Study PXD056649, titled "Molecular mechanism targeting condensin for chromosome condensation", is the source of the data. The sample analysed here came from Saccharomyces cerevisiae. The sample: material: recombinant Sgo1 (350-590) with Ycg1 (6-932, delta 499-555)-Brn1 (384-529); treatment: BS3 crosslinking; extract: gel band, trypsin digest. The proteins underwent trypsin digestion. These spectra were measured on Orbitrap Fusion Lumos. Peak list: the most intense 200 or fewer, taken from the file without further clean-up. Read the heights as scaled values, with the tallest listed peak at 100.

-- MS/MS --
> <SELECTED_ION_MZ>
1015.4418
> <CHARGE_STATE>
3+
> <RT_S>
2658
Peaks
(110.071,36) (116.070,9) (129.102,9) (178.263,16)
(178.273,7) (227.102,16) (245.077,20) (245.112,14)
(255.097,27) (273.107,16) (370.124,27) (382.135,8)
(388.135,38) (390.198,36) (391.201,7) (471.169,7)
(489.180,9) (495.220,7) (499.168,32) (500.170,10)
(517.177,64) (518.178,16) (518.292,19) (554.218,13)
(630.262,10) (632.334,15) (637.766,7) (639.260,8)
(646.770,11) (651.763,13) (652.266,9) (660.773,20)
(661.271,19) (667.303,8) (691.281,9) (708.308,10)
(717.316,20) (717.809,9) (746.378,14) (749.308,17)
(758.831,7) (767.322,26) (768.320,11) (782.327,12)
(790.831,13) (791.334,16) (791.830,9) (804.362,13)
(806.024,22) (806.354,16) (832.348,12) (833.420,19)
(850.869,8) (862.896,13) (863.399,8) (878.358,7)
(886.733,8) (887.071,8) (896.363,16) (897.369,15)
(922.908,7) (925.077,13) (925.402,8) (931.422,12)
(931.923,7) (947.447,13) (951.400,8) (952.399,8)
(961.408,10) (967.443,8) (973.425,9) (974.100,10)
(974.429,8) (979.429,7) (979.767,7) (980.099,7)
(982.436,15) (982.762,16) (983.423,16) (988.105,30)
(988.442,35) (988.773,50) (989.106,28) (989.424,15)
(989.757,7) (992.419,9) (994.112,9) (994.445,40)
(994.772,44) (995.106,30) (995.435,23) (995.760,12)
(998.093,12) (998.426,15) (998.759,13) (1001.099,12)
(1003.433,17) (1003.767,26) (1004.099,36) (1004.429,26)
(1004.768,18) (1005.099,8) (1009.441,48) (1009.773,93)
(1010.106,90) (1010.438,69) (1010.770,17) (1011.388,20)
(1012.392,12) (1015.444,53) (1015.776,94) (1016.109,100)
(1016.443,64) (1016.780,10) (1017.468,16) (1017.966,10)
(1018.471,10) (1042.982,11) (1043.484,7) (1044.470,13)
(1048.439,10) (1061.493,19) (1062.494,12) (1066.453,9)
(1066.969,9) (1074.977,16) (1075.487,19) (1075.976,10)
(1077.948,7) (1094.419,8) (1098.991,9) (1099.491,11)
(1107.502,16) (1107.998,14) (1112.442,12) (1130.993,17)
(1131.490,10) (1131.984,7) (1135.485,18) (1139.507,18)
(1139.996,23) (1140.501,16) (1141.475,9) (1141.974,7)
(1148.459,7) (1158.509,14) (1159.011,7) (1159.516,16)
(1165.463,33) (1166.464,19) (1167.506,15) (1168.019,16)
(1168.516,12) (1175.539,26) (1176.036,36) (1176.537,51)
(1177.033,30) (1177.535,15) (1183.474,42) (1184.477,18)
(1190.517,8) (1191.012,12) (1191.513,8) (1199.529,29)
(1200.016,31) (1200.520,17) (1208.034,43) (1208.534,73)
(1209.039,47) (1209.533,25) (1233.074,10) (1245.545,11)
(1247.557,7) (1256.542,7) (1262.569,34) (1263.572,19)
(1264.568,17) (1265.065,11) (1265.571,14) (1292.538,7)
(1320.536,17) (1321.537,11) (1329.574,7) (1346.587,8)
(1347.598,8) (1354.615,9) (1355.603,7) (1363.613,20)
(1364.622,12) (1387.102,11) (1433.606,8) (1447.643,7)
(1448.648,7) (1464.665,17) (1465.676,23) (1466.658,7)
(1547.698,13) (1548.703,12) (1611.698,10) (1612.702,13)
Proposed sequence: [Acetyl]-TEDEIHEDTAHLM[Oxidation]TTSNNNSNNKNEK
Match probability: 0.90
Formula: C120H190N38O53S | Theoretical neutral mass: 3043.3061 Da | Error: -0.8 ppm | Bond coverage: 22 of 25 | Protein match: Shugoshin (SGO1, Q08490) | Species: Saccharomyces cerevisiae | Residues the ladder does not order: T1-E2, N24-K26
Matched peaks: 110.071: Imm-H, 116.070: a(1), 129.102: y(1)-H2O, 245.077: internal ED, 245.112: a(2), 255.097: b(2)-H2O, 273.107: b(2), 370.124: b(3)-H2O, 382.135: internal HED, 388.135: b(3), 390.198: y(3), 391.201: y(3)+i, 489.180: a(4), 495.220: internal DEIH, 499.168: b(4)-H2O, 500.170: b(4)-H2O+i, 517.177: b(4), 518.178: b(4)+i, 518.292: y(4), 630.262: b(5), 632.334: y(5), 651.763: b(11)-H2O^2, 652.266: b(11)-H2O^2+i, 660.773: b(11)^2, 661.271: b(11)^2+i, 708.308: b(12)-H2O^2, 717.316: b(12)^2, 746.378: y(6), 749.308: b(6)-H2O, 767.322: b(6), 768.320: b(6)+i, 790.831: b(13)^2, 791.334: b(13)^2+i, 791.830: b(13)^2+2i, 832.348: b(14)-H2O^2, 833.420: y(7), 862.896: y(15)^2, 863.399: y(15)^2+i, 878.358: b(7)-H2O, 896.363: b(7), 897.369: b(7)+i, 922.908: y(16)-NH3^2, 931.422: y(16)^2, 931.923: y(16)^2+i, 947.447: y(8), 992.419: b(17)^2, 994.112: parent-CH4SO^3, 1009.441: parent-H2O^3, 1009.773: parent-H2O^3+i, 1010.106: parent-H2O^3+2i, 1010.438: parent-H2O^3+3i, 1011.388: b(8), 1012.392: b(8)+i, 1015.444: parent^3, 1015.776: parent^3+i, 1016.109: parent^3+2i, 1016.443: parent^3+3i, 1017.468: y(18)^2, 1017.966: y(18)^2+i, 1018.471: y(18)^2+2i, 1042.982: y(19)-CH4SO^2, 1043.484: y(19)-CH4SO^2+i, 1044.470: y(9)-NH3, 1061.493: y(9), 1062.494: y(9)+i, 1066.453: y(19)-NH3^2, 1074.977: y(19)^2, 1075.487: y(19)^2+i, 1094.419: b(9)-H2O, 1107.502: y(20)-CH4SO^2, 1107.998: y(20)-CH4SO^2+i, 1112.442: b(9), 1130.993: y(20)-NH3^2, 1131.490: y(20)-NH3^2+i, 1131.984: y(20)-NH3^2+2i, 1139.507: y(20)^2, 1141.475: b(20)-NH3^2, 1141.974: b(20)-NH3^2+i, 1158.509: y(10)-NH3, 1159.516: y(10)-NH3+i, 1165.463: b(10)-H2O, 1166.464: b(10)-H2O+i, 1175.539: y(10), 1176.036: y(21)-CH4SO^2, 1176.537: y(21)-CH4SO^2+i, 1177.033: y(21)-CH4SO^2+2i, 1177.535: y(21)-CH4SO^2+3i, 1183.474: b(10), 1184.477: b(10)+i, 1199.529: y(21)-NH3^2, 1208.034: y(21)^2, 1208.534: y(21)^2+i, 1209.039: y(21)^2+2i, 1209.533: y(21)^2+3i, 1245.545: y(11)-NH3, 1262.569: y(11), 1263.572: y(11)+i, 1264.568: y(11)+2i, 1265.571: y(11)+3i, 1292.538: a(11), 1320.536: b(11), 1321.537: b(11)+i, 1346.587: y(12)-NH3, 1347.598: y(12)-NH3+i, 1363.613: y(12), 1364.622: y(12)+i, 1433.606: b(12), 1447.643: y(13)-NH3, 1448.648: y(13)-NH3+i, 1464.665: y(13), 1465.676: y(13)+i, 1547.698: y(14)-CH4SO, 1548.703: y(14)-CH4SO+i, 1611.698: y(14), 1612.702: y(14)+i